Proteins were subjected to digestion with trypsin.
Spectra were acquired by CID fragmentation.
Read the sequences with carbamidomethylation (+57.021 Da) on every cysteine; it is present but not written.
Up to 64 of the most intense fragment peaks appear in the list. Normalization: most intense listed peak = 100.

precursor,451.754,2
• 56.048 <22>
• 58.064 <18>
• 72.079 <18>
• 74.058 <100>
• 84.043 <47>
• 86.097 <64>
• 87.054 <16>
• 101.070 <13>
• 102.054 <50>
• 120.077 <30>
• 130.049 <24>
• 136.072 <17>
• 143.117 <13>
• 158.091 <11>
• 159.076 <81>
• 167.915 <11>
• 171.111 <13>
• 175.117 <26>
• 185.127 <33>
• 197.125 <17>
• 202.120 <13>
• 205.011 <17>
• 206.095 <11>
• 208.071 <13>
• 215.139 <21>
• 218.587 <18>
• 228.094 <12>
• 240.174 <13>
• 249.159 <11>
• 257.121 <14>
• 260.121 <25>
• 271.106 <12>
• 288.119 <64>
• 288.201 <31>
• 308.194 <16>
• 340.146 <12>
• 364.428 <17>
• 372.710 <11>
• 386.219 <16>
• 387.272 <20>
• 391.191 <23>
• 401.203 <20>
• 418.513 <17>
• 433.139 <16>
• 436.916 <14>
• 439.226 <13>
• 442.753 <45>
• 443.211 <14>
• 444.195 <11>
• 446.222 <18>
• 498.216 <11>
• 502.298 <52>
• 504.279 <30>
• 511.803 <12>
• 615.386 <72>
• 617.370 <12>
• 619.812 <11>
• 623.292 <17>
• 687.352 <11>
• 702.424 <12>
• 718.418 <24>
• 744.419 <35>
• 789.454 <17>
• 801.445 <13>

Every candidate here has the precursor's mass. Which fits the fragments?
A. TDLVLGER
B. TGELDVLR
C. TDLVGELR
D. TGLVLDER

Option B: TGELDVLR. Matched b and y ion counts: 2 for A, 12 for B, 3 for C and 5 for D.

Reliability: secure, 99%
Peak labels: [(159.076, "b2"), (615.386, "y5"), (288.119, "b3"), (86.097, "imm. L/I"), (502.298, "y4"), (102.054, "imm. E"), (84.043, "imm. E-H2O"), (442.753, "parent-H2O++"), (744.419, "y6"), (288.201, "y2"), (175.117, "y1"), (260.121, "a3"), (401.203, "b4"), (387.272, "y3"), (72.079, "imm. V"), (308.194, "y5++"), (801.445, "y7"), (158.091, "y1-NH3"), (372.710, "y6++"), (498.216, "b5-H2O")]